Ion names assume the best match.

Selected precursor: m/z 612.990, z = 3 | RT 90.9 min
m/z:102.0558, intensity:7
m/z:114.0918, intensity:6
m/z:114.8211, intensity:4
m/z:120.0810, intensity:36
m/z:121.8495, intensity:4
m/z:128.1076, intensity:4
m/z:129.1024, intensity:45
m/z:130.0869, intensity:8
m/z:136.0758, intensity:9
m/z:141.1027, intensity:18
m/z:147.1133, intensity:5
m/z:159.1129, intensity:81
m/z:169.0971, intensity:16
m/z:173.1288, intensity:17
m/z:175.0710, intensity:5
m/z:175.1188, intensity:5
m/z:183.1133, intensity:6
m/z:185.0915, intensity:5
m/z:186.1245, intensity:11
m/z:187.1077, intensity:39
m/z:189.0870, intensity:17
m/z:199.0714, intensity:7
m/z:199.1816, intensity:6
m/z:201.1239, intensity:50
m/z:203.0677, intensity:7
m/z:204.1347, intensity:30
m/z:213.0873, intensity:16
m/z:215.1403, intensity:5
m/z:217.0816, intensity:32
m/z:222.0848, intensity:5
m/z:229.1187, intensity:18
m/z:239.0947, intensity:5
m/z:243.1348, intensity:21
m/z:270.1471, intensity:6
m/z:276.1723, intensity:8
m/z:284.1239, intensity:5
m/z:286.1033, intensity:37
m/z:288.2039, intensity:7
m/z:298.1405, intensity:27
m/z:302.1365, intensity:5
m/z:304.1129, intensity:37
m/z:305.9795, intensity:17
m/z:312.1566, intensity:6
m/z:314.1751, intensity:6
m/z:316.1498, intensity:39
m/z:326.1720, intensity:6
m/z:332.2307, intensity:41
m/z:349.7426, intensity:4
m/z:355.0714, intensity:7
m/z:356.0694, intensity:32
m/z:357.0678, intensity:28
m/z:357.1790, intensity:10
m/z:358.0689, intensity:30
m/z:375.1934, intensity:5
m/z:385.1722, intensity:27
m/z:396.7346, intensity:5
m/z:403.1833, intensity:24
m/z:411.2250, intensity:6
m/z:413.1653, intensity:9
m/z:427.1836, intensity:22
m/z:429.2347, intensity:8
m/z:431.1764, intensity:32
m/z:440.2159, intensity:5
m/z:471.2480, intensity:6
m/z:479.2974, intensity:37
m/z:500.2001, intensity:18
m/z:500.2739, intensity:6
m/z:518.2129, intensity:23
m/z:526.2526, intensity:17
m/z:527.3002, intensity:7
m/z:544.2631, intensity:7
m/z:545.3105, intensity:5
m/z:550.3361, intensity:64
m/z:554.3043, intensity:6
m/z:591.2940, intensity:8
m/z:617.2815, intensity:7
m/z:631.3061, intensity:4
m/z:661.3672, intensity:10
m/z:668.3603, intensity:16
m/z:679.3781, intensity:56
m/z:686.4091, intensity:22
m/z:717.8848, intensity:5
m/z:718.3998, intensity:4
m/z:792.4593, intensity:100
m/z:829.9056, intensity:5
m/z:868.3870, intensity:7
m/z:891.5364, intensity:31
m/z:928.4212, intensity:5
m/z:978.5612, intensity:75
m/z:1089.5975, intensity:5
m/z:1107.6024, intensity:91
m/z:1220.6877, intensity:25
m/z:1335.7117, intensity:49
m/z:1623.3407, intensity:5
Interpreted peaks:
mz,ion
147.1133,y1
332.2307,y2
479.2974,y3
550.3361,y4
679.3781,y5
792.4593,y6
396.7346,y6(2+)
891.5364,y7
978.5612,y8
1107.6024,y9
554.3043,y9(2+)
1220.6877,y10
1335.7117,y11
668.3603,y11(2+)
717.8848,y12(2+)
187.1077,b2
302.1365,b3
403.1833,b4
617.2815,b6
129.1024,y1-18
130.0869,y1-17
661.3672,y5-18
1089.5975,y9-18
169.0971,b2-18
284.1239,b3-18
385.1722,b4-18
928.4212,b9-18
159.1129,a2
173.1288,int TV-28
175.0710,int SD-28
183.1133,int TV-18
189.0870,int DT-28
199.0714,int DT-18
201.1239,int TV
203.0677,int SD
215.1403,int IE-28
217.0816,int DT
229.1187,int DI
243.1348,int IE
286.1033,int SDT-18
298.1405,int DTV-18
304.1129,int SDT
316.1498,int DTV
429.2347,int TVDI
431.1764,int DTVD
102.0558,immonium E
120.0810,immonium F
Proposed peptides:
* VSDTVDIESVLEAFK[Carbamidomethyl]K - 0.70

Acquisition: This one is from Clostridioides difficile 630. Sample conditions: strain: 630; material: spores; extract: total spore proteins, urea 8 M. Digestion: trypsin. The mass spectrometer used was Q Exactive HF, with HCD as the fragmentation method.